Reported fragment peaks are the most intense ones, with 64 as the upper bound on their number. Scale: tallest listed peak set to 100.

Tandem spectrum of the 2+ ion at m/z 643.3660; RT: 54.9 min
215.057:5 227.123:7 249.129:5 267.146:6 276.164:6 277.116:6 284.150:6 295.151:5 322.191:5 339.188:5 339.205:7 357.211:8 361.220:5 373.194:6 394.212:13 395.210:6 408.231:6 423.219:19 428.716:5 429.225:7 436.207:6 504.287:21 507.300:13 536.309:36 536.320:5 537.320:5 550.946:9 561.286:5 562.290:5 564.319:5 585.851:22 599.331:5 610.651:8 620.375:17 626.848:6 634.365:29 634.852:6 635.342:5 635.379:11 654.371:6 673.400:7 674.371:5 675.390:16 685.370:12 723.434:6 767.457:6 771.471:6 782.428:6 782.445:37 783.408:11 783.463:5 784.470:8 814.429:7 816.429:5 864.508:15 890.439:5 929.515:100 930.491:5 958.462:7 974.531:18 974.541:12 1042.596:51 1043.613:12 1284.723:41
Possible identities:
1. DKIFFVLFEK [99%]
PTMs: none
Chemical formula: C65H96N12O15
Monoisotopic mass: 1284.7118 Da
Precursor error: +4.4 ppm
Explained intensity: 51%
Bonds covered: 7 of 9
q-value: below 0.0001
Protein: DUF47 domain-containing protein (D1631_14760, A0A3M7LBC6)
Taxon: Chryseobacterium nematophagum
Residues whose order the peaks leave open: F8-K10
Peak annotations: 929.515 -> y7, 1042.596 -> y8, 782.445 -> y6, 536.309 -> y4, 634.365 -> parent-H2O++, 585.851 -> y9++, 504.287 -> b4, 423.219 -> y3, 394.212 -> int FFV, 507.300 -> int IFFV, 635.379 -> y5, 357.211 -> b3, 339.205 -> b3-H2O, 634.852 -> parent-NH3++, 277.116 -> int FE, 408.231 -> int IFF, 536.320 -> int KIFF

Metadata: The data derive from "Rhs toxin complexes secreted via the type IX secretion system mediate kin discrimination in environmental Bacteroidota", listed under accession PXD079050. Derived from Chryseobacterium nematophagum. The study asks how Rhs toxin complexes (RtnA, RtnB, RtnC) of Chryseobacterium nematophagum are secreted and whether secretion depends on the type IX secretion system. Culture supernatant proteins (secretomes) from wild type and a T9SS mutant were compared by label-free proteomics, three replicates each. enzyme=trypsin. The data come from timsTOF HT.